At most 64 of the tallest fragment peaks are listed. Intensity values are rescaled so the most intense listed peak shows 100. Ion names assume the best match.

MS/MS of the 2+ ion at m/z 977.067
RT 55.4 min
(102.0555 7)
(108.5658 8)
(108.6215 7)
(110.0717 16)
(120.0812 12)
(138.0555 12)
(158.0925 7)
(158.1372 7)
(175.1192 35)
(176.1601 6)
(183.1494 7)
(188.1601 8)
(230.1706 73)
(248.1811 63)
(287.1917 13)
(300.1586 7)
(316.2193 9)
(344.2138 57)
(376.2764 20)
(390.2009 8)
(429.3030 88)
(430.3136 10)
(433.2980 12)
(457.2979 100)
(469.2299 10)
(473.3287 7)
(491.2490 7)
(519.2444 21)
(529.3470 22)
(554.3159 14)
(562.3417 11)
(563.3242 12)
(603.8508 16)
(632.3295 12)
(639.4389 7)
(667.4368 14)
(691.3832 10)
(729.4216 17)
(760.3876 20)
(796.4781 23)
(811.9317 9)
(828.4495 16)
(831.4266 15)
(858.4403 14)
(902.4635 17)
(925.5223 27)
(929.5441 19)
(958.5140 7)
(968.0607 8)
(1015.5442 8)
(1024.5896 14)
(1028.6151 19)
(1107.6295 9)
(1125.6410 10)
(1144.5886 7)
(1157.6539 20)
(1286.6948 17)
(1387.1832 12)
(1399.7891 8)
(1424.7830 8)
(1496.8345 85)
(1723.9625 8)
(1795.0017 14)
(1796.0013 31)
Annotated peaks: 175.1192 y1 | 529.3470 y5 | 729.4216 y7 | 929.5441 y9 | 1028.6151 y10 | 1157.6539 y11 | 1286.6948 y12 | 1399.7891 y13 | 1496.8345 y14 | 287.1917 b1 | 344.2138 b2 | 457.2979 b3 | 667.4368 b5 | 796.4781 b6 | 925.5223 b7 | 1024.5896 b8 | 1125.6410 b9 | 1424.7830 b12 | 158.0925 y1-NH3 | 691.3832 y13-H2O(2+) | 1107.6295 b9-H2O | 316.2193 a2 | 429.3030 a3 | 639.4389 a5 | 968.0607 p-H2O(2+) | 300.1586 VAE internal | 469.2299 PLEE internal | 102.0555 immonium E | 230.1706 cleaved tag
Best match: (+229.16)-GGLPLEEVTVAEVLAAR
Certainty: near certain, 99%
Chemical formula: C84[13C]4H150N21[15N]O27
Matched intensity: 61%
Backbone bonds with an ion: 12 of 16
Source protein: Arylsulfatase A (ARSA, P15289)
Location: 98-114
Stretches of unproven order: A11-E12, V13-A16

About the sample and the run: Species: Homo sapiens. Synovial tissue lysed in SDT buffer (SDS, Tris, DTT), trypsin digestion, TMT labelling, high pH reversed-phase fractionation into fractions, LC-MS/MS on Q Exactive. Sample conditions: run type: fraction series; material: synovial tissue; mixed groups: rheumatoid arthritis pools and osteoarthritis pools; extract: high pH reversed-phase peptide fraction. The enzyme used for digestion was trypsin. How were the spectra acquired? On Q Exactive, using HCD.